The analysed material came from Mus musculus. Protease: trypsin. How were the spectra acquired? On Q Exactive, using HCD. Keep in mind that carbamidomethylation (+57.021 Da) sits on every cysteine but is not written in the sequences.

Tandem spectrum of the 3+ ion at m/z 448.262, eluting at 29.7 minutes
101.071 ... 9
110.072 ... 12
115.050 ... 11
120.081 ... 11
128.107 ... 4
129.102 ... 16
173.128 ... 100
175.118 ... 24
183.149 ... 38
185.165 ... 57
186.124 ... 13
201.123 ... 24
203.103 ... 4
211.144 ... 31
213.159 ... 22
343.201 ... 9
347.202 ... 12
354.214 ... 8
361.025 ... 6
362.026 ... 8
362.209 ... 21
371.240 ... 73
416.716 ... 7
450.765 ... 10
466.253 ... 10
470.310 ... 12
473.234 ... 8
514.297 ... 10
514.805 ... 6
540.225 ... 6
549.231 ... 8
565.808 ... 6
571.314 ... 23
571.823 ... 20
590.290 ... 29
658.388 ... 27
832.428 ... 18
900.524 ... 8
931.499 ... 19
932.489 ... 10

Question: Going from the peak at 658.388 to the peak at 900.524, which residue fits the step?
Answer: Spacing 242.136 -> lysine (K) with a diglycine remnant of ubiquitin, residue mass 242.138.

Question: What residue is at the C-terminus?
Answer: R (arginine).

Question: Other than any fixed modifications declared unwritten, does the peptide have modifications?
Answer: Yes, the following: a diglycine remnant of ubiquitin on K5.

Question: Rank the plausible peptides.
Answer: IVTEK(gg)STVPVR, 0.99

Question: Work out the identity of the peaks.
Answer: 175.118 y1; 371.240 y3; 186.124 y3(2+); 470.310 y4; 658.388 y6; 900.524 y7; 450.765 y7(2+); 565.808 y9(2+); 213.159 b2; 343.201 b5(2+); 354.214 y3-17; 185.165 a2; 473.234 int(TEK(gg))

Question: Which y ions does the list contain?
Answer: y1, y3, y4, y6, y7 and y9.

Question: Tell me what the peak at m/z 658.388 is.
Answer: At m/z 658.388: y6, corresponding to the last 6 residues (STVPVR), charge 1+.